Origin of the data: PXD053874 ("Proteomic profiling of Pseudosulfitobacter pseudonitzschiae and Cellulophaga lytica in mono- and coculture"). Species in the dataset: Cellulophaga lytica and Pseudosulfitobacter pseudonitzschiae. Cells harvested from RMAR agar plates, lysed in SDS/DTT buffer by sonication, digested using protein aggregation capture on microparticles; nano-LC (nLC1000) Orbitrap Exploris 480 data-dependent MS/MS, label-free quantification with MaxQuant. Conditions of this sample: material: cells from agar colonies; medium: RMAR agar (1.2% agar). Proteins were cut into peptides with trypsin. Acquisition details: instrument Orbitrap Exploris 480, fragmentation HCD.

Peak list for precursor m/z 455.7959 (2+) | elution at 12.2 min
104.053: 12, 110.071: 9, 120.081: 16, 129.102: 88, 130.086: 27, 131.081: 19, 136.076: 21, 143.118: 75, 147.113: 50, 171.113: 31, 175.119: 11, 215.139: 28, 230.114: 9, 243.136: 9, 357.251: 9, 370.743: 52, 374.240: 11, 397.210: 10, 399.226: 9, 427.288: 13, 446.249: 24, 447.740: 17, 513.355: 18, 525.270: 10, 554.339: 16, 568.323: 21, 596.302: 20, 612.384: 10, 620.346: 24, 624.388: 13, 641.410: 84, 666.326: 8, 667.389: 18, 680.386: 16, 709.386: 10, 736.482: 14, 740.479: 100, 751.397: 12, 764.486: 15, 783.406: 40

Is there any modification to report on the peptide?
Negative.

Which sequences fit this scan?
GLVQRPLK, 0.99

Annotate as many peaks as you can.
129.102	y1-H2O
130.086	y1-NH3
143.118	a2
147.113	y1
171.113	b2
357.251	y3
370.743	y6²⁺
427.288	y7²⁺
513.355	y4
554.339	b5
624.388	y5-NH3
641.410	y5
736.482	a7
740.479	y6
764.486	b7
Looks chimeric with: ELVGHGLGK, charge 2, m/z 455.26; its peaks: b2 243.136, y4 374.240, b4 399.226, y6 568.323, y7 667.389